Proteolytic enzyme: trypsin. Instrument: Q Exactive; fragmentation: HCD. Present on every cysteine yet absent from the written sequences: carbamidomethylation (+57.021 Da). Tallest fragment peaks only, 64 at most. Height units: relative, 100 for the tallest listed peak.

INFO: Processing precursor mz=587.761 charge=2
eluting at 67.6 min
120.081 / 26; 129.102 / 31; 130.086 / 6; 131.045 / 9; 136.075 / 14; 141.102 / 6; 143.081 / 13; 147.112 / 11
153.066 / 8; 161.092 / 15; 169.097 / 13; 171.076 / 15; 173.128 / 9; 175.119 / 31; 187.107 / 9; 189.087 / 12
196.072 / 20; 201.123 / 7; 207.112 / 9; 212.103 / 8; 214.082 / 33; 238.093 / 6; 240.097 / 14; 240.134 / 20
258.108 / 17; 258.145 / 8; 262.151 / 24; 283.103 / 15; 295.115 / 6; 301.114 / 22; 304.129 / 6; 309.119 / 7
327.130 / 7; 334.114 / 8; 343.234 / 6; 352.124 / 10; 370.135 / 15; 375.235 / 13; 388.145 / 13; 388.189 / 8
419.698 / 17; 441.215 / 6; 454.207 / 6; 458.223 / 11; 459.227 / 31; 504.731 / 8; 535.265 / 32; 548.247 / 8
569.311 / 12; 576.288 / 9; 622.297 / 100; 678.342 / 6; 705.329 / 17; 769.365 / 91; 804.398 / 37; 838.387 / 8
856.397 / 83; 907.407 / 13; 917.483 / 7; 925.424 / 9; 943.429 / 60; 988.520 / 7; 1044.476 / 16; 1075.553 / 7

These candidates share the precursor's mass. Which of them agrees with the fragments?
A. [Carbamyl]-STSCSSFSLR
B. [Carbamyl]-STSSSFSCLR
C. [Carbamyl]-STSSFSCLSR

C

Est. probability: 90%
Fragment annotation: [(120.081, "Imm-F"), (131.045, "b1"), (161.092, "int(TS-CO)"), (171.076, "int(TS-H2O)"), (173.128, "int(LS-CO)"), (175.119, "y1"), (189.087, "int(TS)"), (201.123, "int(LS)"), (214.082, "b2-H2O"), (262.151, "y2"), (301.114, "b3-H2O"), (375.235, "y3"), (388.145, "b4-H2O"), (419.698, "y7-H2O 2+"), (535.265, "y4"), (622.297, "y5"), (769.365, "y6"), (838.387, "y7-H2O"), (856.397, "y7"), (925.424, "y8-H2O"), (943.429, "y8"), (1044.476, "y9")]